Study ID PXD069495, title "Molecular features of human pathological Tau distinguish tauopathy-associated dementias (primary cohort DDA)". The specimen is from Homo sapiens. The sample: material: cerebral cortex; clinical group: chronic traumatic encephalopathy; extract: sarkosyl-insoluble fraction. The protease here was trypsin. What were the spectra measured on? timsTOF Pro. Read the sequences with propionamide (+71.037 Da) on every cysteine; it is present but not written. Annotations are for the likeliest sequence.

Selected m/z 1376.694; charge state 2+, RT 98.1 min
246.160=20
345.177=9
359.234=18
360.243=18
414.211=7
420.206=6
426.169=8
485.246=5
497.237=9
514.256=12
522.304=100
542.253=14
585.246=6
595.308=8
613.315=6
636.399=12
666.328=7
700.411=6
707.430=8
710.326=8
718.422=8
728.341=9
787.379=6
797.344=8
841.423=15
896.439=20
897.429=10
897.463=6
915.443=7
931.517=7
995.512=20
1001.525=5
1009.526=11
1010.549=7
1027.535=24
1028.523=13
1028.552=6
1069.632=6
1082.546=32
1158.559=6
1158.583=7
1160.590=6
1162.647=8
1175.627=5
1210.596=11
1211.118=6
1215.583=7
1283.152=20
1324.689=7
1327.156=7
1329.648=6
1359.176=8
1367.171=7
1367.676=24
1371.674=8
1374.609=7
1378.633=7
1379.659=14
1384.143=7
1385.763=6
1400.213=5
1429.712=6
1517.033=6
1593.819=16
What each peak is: y2 at 246.160, y3 at 359.234, y4 at 522.304, y9 at 995.512, y10 at 1082.546, y11 at 1210.596, y15 at 1593.819, y24++ at 1283.152, b5 at 514.256, b6 at 613.315, b7 at 728.341, b10 at 1027.535, b11 at 1158.559, b12 at 1215.583, b13 at 1329.648, b6-H2O at 595.308, b7-H2O at 710.326, b9-H2O at 896.439, b10-H2O at 1009.526, precursor-H2O++ at 1367.171, precursor-NH3++ at 1367.676
What it could be:
#1 VSPETVDSVIMGNVLQSSSDAIYLAR as its M+1 isotope - 90%
Modifications: none | Molecular formula: C118H195N31O42S | Calculated mass: 2750.3797 Da | Bonds covered: 14 of 25 | Taxon: Homo sapiens | Neutral mass: 2751.373 Da (M+1 peak)